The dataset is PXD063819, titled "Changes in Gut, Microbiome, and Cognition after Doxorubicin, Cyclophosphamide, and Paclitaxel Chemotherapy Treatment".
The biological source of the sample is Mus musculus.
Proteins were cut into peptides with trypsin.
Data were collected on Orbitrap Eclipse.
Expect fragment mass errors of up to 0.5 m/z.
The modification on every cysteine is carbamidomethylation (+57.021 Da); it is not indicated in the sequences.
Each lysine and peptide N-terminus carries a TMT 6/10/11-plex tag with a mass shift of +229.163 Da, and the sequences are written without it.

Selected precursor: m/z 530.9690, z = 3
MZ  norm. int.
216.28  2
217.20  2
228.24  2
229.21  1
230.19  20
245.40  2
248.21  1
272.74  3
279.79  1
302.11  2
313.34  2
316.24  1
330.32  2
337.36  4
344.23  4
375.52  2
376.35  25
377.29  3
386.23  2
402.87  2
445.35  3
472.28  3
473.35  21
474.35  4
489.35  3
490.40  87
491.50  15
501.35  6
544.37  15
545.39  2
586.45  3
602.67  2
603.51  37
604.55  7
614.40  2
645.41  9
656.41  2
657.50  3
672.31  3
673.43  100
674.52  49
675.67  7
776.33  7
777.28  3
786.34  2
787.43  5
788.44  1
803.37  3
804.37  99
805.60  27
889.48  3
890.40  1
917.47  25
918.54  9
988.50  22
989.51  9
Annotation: 376.35 y1 | 490.40 y2 | 603.51 y3 | 674.52 y4 | 344.23 b1 | 473.35 b2 | 544.37 b3 | 673.43 b4 | 804.37 b5 | 402.87 b5++ | 917.47 b6 | 988.50 b7 | 472.28 y2-H2O | 586.45 y3-NH3 | 657.50 y4-NH3 | 445.35 a2 | 645.41 a4 | 377.29 y1 isotope | 474.35 b2 isotope | 491.50 y2 isotope | 545.39 b3 isotope | 604.55 y3 isotope | 675.67 y4 isotope | 989.51 b7 isotope
Top hit: NEAEMLAINK
Probability: 99%
Modified residues: only the fixed ones | Mass error: -0.1 ppm | Share of listed intensity explained: 81% | Bond coverage: 9 of 9 | From protein: Pyrethroid hydrolase Ces2e (Ces2e, Q8BK48) | Location: 296-305 | Species: Mus musculus | Neutral mass: 1589.885 Da | Residues whose order the peaks leave open: none